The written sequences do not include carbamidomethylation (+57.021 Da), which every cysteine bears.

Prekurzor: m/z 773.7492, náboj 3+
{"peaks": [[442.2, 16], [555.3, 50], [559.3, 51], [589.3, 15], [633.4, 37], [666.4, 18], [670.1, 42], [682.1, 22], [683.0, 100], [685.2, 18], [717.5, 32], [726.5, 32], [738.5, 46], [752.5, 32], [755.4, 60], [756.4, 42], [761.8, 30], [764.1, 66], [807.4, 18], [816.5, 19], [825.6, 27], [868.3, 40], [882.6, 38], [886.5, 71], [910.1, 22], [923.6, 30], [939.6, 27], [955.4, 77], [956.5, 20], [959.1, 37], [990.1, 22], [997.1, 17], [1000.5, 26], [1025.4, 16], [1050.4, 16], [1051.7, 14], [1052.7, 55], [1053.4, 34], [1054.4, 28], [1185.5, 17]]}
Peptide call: LTGMAFR[Label:13C(6)]VPTANVSVVDLTCR[Label:13C(6)] (prob. 0.99)
Mods: a heavy SILAC label on R7 and a heavy SILAC label on R21
Calculated mass: 2318.2278 Da
Mass error: -0.9 ppm
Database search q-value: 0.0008
Species: Homo sapiens
Neutral mass: 2318.226 Da
Stretches of unproven order: L1-T2, G3-M4, F6-N12, C20-R21
Assignments:
442.2: y3
555.3: y4
633.4: b12^2
670.1: y5
683.0: b13^2
726.5: b14^2
816.5: b16-H2O^2
825.6: b16^2
868.3: y7
882.6: b8 or b17^2
923.6: y16^2
939.6: b18^2
955.4: y8
956.5: y8 isotope
959.1: y17^2
990.1: b19^2
1052.7: y19^2

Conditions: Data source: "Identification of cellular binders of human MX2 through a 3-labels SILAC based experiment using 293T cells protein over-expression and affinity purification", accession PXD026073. The biological material was derived from Homo sapiens. The enzyme used for digestion was trypsin. Recorded on LTQ Orbitrap Velos. Expect fragment mass errors of up to 0.5 m/z.